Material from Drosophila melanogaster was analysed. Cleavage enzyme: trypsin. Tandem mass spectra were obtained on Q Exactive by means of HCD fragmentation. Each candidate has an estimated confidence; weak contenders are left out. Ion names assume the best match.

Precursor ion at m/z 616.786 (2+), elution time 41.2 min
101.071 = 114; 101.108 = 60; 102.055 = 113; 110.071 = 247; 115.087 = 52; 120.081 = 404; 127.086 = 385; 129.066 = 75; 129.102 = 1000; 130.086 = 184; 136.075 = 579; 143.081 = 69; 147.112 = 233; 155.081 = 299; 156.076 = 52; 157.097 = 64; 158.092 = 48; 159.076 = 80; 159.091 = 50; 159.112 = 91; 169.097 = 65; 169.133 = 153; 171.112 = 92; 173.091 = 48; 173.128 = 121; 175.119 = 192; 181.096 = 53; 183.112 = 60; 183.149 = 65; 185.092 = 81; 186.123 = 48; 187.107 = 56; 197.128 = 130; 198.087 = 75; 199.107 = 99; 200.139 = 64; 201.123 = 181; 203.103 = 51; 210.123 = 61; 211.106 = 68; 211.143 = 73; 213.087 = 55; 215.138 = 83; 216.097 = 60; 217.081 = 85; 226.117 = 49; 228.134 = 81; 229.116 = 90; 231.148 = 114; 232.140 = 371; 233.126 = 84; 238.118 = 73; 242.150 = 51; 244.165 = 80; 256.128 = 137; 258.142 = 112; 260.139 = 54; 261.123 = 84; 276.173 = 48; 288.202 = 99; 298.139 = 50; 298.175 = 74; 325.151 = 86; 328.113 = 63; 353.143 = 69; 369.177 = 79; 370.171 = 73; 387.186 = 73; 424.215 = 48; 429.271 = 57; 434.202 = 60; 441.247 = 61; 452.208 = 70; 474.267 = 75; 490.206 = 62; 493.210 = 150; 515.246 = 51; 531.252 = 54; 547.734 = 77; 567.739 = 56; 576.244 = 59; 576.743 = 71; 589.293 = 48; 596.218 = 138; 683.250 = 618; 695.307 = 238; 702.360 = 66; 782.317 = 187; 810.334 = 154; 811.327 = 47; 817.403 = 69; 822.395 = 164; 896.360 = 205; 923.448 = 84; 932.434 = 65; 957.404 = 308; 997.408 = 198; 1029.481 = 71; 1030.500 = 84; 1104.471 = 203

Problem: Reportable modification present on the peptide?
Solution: Modifications to report: none.

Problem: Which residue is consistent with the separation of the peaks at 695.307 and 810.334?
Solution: gap=115.027; residue=aspartate (D); residue mass=115.027

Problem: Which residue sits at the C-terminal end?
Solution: Arginine [R].

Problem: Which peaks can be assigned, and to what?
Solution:
* 175.119 = y1
* 232.140 = y2
* 695.307 = y6
* 810.334 = y7
* 957.404 = y8
* 1104.471 = y9
* 276.173 = b2
* 158.092 = y1-NH3
* 101.108 = a1
* 120.081 = Imm-F
* 136.075 = Imm-Y

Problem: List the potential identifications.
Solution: KFFDANYDGR
Reliability: 99%

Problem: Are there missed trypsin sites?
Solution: 1; cleavage was missed after K1.

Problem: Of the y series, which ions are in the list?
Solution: y1, y2, y6, y7, y8 and y9.

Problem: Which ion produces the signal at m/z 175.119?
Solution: m/z 175.119 is assigned as y1, that is, the last residue (R), charge 1+.